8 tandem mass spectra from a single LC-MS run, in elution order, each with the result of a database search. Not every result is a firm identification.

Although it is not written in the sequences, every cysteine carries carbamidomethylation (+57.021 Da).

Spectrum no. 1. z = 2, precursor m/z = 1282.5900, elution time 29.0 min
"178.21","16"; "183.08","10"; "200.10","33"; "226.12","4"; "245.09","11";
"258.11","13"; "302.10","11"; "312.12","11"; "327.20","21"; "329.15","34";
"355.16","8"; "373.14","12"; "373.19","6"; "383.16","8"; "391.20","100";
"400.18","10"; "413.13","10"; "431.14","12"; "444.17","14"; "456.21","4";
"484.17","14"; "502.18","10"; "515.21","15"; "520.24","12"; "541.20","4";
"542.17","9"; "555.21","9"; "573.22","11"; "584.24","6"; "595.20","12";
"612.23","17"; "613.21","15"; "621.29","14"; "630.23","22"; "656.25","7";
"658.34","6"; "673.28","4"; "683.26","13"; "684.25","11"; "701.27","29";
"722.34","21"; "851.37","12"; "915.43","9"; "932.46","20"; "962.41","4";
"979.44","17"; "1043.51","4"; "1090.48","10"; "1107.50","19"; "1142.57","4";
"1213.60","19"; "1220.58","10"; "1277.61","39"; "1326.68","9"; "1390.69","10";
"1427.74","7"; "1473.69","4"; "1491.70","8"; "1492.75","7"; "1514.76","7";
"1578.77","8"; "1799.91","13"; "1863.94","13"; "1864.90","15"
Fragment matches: b2-NH3 (183.08); b2 (200.10); internal-PM(+15.99) (245.09); internal-QE (258.11); internal-ADD (302.10); b3-NH3 (312.12); y3-CH4SO (327.20); b3 (329.15); internal-ADDA (373.14); y3-H2O (373.19); b4-NH3 (383.16); y3 (391.20); b4 (400.18); internal-EADD (431.14); internal-QEAD (444.17); b5 (515.21); y4 (520.24); b6-H2O (612.23); b6-NH3 (613.21); y5 (621.29); b6 (630.23); y6-CH4SO (658.34); a7 (673.28); b7-H2O (683.26); b7-NH3 (684.25); b7 (701.27); y6 (722.34); y7 (851.37); y8-CH4SO (915.43); y17++ (932.46); y8-NH3 (962.41); y8 (979.44); y9-CH4SO (1043.51); y9-NH3 (1090.48); y9 (1107.50); y11-CH4SO (1213.60); y10 (1220.58); y11 (1277.61); y12-CH4SO (1326.68); y12 (1390.69); y13-CH4SO (1427.74); y14-CH4SO (1514.76); y14 (1578.77); y17-CH4SO (1799.91)
Call: AQEADDAPSTSTLGLQQETTEPM(+15.99)K (0.99)
Modified residues: oxidation on M23 | Share of listed intensity explained: 80%

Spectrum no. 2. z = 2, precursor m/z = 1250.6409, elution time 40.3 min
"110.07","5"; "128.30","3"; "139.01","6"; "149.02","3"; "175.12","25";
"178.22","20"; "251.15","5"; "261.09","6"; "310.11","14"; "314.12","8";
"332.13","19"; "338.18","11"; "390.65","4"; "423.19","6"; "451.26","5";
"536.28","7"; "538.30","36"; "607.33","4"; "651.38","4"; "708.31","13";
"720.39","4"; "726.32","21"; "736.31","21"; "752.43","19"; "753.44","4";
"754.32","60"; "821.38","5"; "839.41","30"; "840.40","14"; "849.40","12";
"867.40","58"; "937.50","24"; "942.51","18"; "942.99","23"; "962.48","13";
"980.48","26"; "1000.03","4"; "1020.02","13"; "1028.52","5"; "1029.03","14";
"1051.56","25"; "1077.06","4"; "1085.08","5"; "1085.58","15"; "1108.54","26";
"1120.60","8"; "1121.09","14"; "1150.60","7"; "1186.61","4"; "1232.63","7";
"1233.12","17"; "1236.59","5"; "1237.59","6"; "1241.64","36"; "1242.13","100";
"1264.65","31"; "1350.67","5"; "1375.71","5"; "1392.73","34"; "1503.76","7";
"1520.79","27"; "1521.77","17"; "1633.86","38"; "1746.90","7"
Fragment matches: imm. H (110.07); y1 (175.12); internal-HI (251.15); b2 (261.09); internal-GDH (310.11); b3-H2O (314.12); b3 (332.13); y2 (338.18); internal-IGDH (423.19); y3 (451.26); y4 (538.30); y5 (651.38); a7 (726.32); b7-H2O (736.31); y6 (752.43); y6 M+1 (753.44); b7 (754.32); a8 (839.41); a8 M+1 (840.40); b8-H2O (849.40); b8 (867.40); y8 (937.50); y16++ (942.51); b9-H2O (962.48); b9 (980.48); y17++ (1000.03); y18-NH3++ (1020.02); y18++ (1028.52); y9 (1051.56); y19++ (1085.08); b10 (1108.54); y20++ (1120.60); y20++ M+1 (1121.09); y10 (1150.60); b11 (1236.59); b11 M+1 (1237.59); prec-H2O++ (1241.64); prec-NH3++ (1242.13); y11 (1264.65); b12 (1350.67); y12-NH3 (1375.71); y12 (1392.73); y13-NH3 (1503.76); y13 (1520.79); y13 M+1 (1521.77); y14 (1633.86); y15 (1746.90)
Call: EMAIGDHILQQNVNGQTISLYR (0.99)
Modified residues: none | Share of listed intensity explained: 85%

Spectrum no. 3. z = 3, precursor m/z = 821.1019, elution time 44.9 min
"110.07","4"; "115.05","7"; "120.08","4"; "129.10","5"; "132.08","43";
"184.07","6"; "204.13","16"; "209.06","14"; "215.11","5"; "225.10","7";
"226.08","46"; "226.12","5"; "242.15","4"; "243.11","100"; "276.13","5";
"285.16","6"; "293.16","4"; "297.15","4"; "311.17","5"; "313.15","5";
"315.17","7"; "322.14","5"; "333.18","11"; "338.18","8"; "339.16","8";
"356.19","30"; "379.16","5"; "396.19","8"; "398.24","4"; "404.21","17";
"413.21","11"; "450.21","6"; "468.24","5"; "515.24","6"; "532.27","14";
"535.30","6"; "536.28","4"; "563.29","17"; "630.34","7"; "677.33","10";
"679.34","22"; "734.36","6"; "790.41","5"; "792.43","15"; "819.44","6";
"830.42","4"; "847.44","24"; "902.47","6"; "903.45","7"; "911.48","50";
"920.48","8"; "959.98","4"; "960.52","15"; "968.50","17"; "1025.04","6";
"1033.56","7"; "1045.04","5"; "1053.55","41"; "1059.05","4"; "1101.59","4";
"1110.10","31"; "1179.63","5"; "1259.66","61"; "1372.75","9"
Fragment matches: imm. H (110.07); imm. F (120.08); y1-H2O (129.10); y2 (204.13); a2 (215.11); b2-H2O (225.10); b2-NH3 (226.08); internal-PQ (226.12); internal-QL (242.15); b2 (243.11); internal-FQ (276.13); internal-GLN (285.16); internal-PQS (313.15); y3-H2O (315.17); y3 (333.18); b3-H2O (338.18); b3-NH3 (339.16); b3 (356.19); b4-NH3 (396.19); internal-LGLN (398.24); y4 (404.21); b4 (413.21); internal-PQSH (450.21); internal-PELQ (468.24); y5-NH3 (515.24); y5 (532.27); internal-PQSHL (563.29); y11++ (630.34); y6 (679.34); y14-NH3++ (790.41); y7 (792.43); b8-H2O (847.44); y8-H2O (902.47); y8-NH3 (903.45); y16++ (911.48); y8 (920.48); y17-NH3++ (959.98); y17++ (968.50); y18++ (1025.04); y9 (1033.56); y19-NH3++ (1045.04); y19++ (1053.55); y20-NH3++ (1101.59); y20++ (1110.10); y11 (1259.66); y12 (1372.75)
Call: NQLGLNPQSHLPELQLFQAEGK (0.99)
Modified residues: none | Share of listed intensity explained: 82%

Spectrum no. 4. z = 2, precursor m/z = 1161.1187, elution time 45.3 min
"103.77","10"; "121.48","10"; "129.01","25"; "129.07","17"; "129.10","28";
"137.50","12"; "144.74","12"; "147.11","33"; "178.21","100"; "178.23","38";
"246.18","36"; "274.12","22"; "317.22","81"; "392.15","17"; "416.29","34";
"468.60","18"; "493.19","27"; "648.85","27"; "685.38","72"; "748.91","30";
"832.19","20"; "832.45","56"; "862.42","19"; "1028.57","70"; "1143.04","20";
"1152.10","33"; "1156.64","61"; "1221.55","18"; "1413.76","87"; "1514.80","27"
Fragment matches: y1-H2O (129.10); y1 (147.11); y2 (246.18); b3 (274.12); y3 (317.22); internal-FED (392.15); y4 (416.29); internal-TFED (493.19); b13-H2O++ (648.85); b7 (685.38); b15-H2O++ (748.91); b8 (832.45); b10 (1028.57); prec-H2O++ (1152.10); b11 (1156.64); b14 (1413.76); b15 (1514.80)
Call: MAAAALRFPVQGTVTFEDVAVK (0.99)
Modified residues: none | Share of listed intensity explained: 70%

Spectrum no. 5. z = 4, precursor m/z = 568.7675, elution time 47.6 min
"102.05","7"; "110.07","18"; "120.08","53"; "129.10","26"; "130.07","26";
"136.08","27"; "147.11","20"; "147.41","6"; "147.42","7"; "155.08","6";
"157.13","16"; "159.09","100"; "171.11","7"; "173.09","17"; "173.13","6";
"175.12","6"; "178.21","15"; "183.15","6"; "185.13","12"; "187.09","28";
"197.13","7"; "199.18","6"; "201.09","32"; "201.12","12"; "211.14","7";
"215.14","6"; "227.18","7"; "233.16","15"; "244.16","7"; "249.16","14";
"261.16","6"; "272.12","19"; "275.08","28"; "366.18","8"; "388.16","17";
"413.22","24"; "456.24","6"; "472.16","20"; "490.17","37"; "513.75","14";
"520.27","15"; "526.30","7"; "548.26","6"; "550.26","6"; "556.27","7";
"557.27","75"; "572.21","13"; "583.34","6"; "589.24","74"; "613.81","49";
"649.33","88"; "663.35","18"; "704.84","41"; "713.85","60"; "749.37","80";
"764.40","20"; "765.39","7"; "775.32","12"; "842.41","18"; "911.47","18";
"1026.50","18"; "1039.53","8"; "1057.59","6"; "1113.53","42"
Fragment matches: imm. E (102.05); imm. H (110.07); imm. F (120.08); y1-H2O (129.10); y2-NH3++ (130.07); y1 (147.11); internal-AL-CO (157.13); imm. W (159.09); internal-AE-CO (173.09); internal-LS-CO (173.13); internal-AL (185.13); internal-AE (201.09); internal-LS (201.12); internal-AEA (272.12); b2 (275.08); y3 (413.22); y7++ (456.24); b4-H2O (472.16); b4 (490.17); y8++ (513.75); y4 (526.30); y9-H2O++ (548.26); y9++ (557.27); b5-NH3 (572.21); b5 (589.24); y10++ (613.81); y11++ (649.33); y5 (663.35); y12-H2O++ (704.84); y12++ (713.85); y13++ (749.37); y6 (764.40); b6 (775.32); y14++ (842.41); y7 (911.47); y8 (1026.50); y9 (1113.53)
Call: NCSQVWAEALSDFTHLHEK (0.99)
Modified residues: only the fixed ones | Share of listed intensity explained: 81%

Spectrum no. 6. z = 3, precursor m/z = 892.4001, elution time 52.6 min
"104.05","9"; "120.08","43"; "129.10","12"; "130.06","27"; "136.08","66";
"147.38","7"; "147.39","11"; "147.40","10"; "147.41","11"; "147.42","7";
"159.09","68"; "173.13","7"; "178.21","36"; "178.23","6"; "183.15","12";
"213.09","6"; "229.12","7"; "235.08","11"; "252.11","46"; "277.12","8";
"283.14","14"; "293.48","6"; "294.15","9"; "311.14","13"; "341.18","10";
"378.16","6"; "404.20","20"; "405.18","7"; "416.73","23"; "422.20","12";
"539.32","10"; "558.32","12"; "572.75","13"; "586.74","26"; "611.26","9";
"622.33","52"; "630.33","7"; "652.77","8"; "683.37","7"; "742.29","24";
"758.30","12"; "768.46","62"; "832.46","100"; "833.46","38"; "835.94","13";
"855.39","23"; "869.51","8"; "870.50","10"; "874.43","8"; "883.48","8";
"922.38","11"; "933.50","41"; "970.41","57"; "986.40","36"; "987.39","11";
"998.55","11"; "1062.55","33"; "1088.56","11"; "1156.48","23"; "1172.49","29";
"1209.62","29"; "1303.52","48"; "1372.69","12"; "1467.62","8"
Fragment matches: imm. M (104.05); imm. F (120.08); y1-H2O (129.10); imm. Y (136.08); imm. W (159.09); internal-PD (213.09); internal-ID (229.12); b2-NH3 (235.08); b2 (252.11); y2-NH3 (277.12); internal-YF-CO (283.14); y2 (294.15); internal-YF (311.14); internal-FET (378.16); y3-H2O (404.20); y3-NH3 (405.18); y7++ (416.73); y3 (422.20); internal-PLSIQ (539.32); y5-CH4SO (558.32); b9++ (586.74); b5 (611.26); y5 (622.33); b6 (758.30); y7-CH4SO (768.46); y7 (832.46); y7 M+1 (833.46); y8-CH4SO (869.51); b14++ (922.38); y8 (933.50); b8 (986.40); y9-CH4SO (998.55); y9 (1062.55); b9 (1172.49); y10 (1209.62); b10 (1303.52); y11 (1372.69)
Call: NHPDFM(+15.99)IDWMYFETPLSIQM(+15.99)K (0.45) / NHPDFMIDWM(+15.99)YFETPLSIQM(+15.99)K (0.40)

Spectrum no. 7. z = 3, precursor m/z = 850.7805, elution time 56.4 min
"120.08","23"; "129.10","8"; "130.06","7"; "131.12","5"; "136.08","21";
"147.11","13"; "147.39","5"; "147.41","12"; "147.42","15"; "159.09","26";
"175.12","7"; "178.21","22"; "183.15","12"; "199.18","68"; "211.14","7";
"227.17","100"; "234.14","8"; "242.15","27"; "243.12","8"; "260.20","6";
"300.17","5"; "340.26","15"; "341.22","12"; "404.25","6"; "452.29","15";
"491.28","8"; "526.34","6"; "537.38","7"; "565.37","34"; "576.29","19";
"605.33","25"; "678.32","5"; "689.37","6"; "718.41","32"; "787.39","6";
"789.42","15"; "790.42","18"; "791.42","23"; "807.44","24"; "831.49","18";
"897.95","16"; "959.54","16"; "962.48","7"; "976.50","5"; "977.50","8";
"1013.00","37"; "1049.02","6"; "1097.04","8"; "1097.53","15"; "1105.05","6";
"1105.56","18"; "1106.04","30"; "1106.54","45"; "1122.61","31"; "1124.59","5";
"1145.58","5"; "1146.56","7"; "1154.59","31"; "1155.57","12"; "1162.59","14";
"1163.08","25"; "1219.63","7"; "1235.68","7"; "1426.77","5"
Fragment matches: y1-H2O (129.10); imm. Y (136.08); y1 (147.11); imm. W (159.09); a2 (199.18); b2 (227.17); y2 (234.14); internal-QL (242.15); internal-IW (300.17); b3 (340.26); internal-LLN (341.22); y4 (404.25); y5 (491.28); b4 (526.34); y6 (605.33); y7 (718.41); b13-H2O++ (787.39); y8 (831.49); y16++ (897.95); y9 (959.54); y17++ (962.48); y18++ (1013.00); y19-H2O++ (1097.04); y19-NH3++ (1097.53); y19++ (1106.04); y19++ M+1 (1106.54); y10 (1122.61)
Call: ILIWTEDGHSYIYQLLNSGLSK (0.99)
Modified residues: none | Share of listed intensity explained: 57%

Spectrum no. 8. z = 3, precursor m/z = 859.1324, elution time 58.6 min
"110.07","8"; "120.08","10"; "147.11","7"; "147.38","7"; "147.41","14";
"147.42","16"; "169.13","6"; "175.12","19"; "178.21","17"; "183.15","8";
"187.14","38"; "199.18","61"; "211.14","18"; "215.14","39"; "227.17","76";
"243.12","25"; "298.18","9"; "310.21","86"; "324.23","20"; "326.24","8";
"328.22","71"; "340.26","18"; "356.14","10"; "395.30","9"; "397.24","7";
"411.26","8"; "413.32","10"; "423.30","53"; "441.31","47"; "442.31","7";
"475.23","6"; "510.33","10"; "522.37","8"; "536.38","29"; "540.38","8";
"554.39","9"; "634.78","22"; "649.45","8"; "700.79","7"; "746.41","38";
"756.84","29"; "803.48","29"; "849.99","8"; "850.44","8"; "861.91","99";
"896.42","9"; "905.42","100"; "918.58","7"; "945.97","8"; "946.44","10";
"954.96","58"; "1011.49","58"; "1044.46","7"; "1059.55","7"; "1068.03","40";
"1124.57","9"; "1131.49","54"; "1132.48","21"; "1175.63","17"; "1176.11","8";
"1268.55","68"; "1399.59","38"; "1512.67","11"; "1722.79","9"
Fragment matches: imm. H (110.07); y1 (175.12); internal-PI-CO (183.15); internal-LT-CO (187.14); a2 (199.18); internal-PI (211.14); internal-LT (215.14); b2 (227.17); internal-SPI (298.18); b3-H2O (310.21); internal-PIL (324.23); internal-LLV (326.24); b3 (328.22); internal-ILL (340.26); internal-LVSP (397.24); internal-SPIL (411.26); a4 (413.32); b4-H2O (423.30); b4 (441.31); b4 M+1 (442.31); y3 (475.23); b5-H2O (536.38); b5 (554.39); y9++ (634.78); b6-H2O (649.45); y11++ (756.84); y13++ (861.91); y14-H2O++ (896.42); y14++ (905.42); y15-H2O++ (945.97); y15-NH3++ (946.44); y15++ (954.96); y16++ (1011.49); y7 (1044.46); y17-NH3++ (1059.55); y17++ (1068.03); y18++ (1124.57); y8 (1131.49); y8 M+1 (1132.48); y9 (1268.55); y10 (1399.59); y11 (1512.67); y13 (1722.79)
Call: LLTILLVSPILMHSNYEYNWR (0.99)
Modified residues: none | Share of listed intensity explained: 83%

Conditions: The sample: run type: standard; material: synthetic tryptic peptide pool. The mass spectrometer used was Orbitrap Fusion ETD, with HCD as the fragmentation method. Origin: chemical peptide synthesis.